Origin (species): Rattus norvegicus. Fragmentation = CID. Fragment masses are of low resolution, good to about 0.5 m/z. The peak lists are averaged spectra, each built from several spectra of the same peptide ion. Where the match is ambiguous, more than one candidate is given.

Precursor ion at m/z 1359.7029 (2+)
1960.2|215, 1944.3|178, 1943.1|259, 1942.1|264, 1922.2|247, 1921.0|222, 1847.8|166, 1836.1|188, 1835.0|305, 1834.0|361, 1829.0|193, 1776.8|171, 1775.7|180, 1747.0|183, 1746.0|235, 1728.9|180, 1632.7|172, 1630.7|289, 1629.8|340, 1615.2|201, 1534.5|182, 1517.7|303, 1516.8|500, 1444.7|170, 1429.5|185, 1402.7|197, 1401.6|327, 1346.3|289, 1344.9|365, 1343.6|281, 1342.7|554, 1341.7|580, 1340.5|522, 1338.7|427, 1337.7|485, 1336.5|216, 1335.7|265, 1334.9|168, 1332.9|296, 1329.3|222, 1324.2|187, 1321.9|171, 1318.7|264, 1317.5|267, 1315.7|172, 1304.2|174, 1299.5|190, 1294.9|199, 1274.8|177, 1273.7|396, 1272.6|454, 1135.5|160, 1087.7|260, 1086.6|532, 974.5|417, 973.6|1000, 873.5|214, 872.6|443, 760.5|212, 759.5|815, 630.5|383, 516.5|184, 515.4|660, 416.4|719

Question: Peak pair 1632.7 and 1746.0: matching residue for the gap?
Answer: The observed gap, 113.3, agrees with the residue mass of leucine or isoleucine (L/I), 113.1.

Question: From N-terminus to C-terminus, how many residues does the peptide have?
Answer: The peptide is 25 residues long.

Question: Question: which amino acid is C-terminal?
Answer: Arginine, symbol R.

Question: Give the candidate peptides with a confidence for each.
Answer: VGLTTVLNSGFLDEWLTLEDVPSGR
Confidence: 99%

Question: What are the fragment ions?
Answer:
y4: 416.4
y5 +V: 515.4
y6 +D: 630.5
y7 +E: 759.5
y8 +L: 872.6
y9 +T: 973.6
y10 +L: 1086.6
y11 +W: 1272.6
y12 +E: 1401.6
y13 +D: 1516.8
y14 +L: 1629.8
y16 +GF: 1834.0
y17 +S: 1921.0
b15: 1632.7
b16 +L: 1746.0
b18 +TL: 1960.2
b16-NH3: 1728.9
b17-H2O: 1829.0
b18-H2O: 1942.1
y5 M+1: 516.5
y7 M+1: 760.5
y8 M+1: 873.5
y9 M+1: 974.5
y10 M+1: 1087.7
y11 M+1: 1273.7
y12 M+1: 1402.7
y13 M+1: 1517.7
y14 M+1: 1630.7
b16 M+1: 1747.0
y16 M+1: 1835.0
y17 M+1: 1922.2

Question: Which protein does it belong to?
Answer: Extended synaptotagmin-1 (Esyt1, Q9Z1X1), residues 725 to 749.

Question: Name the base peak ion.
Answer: It is y9 at m/z 973.6: the last 9 residues (TLEDVPSGR), charge 1+.